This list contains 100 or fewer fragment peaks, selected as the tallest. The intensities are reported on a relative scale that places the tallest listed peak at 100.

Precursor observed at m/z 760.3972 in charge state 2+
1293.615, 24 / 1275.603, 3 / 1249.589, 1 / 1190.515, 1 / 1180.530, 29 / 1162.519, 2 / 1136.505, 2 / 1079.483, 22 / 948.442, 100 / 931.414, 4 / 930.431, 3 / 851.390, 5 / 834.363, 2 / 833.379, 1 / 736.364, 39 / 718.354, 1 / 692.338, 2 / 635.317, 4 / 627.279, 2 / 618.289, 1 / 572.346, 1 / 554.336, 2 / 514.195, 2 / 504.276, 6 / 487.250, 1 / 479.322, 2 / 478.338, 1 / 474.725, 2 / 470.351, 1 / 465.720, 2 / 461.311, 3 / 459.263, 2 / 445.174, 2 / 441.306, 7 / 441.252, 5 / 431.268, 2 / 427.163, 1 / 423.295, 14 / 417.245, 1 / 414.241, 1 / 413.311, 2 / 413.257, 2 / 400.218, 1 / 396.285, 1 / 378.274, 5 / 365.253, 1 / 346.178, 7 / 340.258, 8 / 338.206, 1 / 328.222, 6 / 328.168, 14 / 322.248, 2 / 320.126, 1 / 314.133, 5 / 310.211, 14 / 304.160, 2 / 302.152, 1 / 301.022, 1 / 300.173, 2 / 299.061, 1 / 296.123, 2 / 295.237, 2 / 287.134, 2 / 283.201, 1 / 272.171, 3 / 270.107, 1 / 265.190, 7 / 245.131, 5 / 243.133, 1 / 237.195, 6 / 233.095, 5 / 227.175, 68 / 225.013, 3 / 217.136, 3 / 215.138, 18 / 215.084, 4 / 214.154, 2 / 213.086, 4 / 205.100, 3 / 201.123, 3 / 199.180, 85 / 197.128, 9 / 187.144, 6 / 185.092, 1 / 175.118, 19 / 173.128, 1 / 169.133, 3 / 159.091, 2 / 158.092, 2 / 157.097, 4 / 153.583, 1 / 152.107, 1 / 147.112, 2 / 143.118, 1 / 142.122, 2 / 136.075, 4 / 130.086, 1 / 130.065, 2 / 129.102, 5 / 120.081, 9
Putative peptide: LILTMPDTMSLER
Probability: 99%
PTMs: none
Chemical formula: C65H114N16O21S2
Mass error: +0.8 ppm
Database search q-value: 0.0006
Source protein: cysteine synthase (cysK, Q1Q2R6)
Location: 91-103
Taxon: Kuenenia stuttgartiensis
Identified fragments:
- y1-NH3, 158.092
- int(SL-CO), 173.128
- y1, 175.118
- int(PD-CO), 185.092
- int(LT-CO), 187.144
- int(LT-H2O), 197.128
- a2, 199.180
- int(SL), 201.123
- int(TM-CO), 205.100
- int(PD), 213.086
- int(TM-H2O), 215.084
- int(LT), 215.138
- b2, 227.175
- int(TM), 233.095
- int(LE), 243.133
- y2-NH3, 287.134
- int(PDT-H2O), 296.123
- y2, 304.160
- int(ILT-H2O), 310.211
- int(PDT), 314.133
- int(TMS), 320.126
- b3-H2O, 322.248
- int(LTM-H2O), 328.168
- int(ILT), 328.222
- b3, 340.258
- int(LTM), 346.178
- y3-NH3, 400.218
- a4, 413.311
- y3, 417.245
- b4-H2O, 423.295
- b4, 441.306
- int(TMPD), 445.174
- int(ILTM), 459.263
- y8-H2O++, 465.720
- y8++, 474.725
- y4-NH3, 487.250
- y4, 504.276
- b5-H2O, 554.336
- b5, 572.346
- y5-NH3, 618.289
- y5, 635.317
- y6-H2O, 718.354
- y6, 736.364
- y7-H2O, 833.379
- y7-NH3, 834.363
- y7, 851.390
- y8-H2O, 930.431
- y8-NH3, 931.414
- y8, 948.442
- y9, 1079.483
- y10-H2O, 1162.519
- y10, 1180.530
- y11-H2O, 1275.603
- y11, 1293.615

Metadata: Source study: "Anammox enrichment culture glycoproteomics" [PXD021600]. Species in the dataset: Candidatus Kuenenia stuttgartensis and Candidatus Brocadia sapporoensis. Sample details: material: enrichment culture biomass. Enzyme: trypsin. Acquisition: HCD on Q Exactive.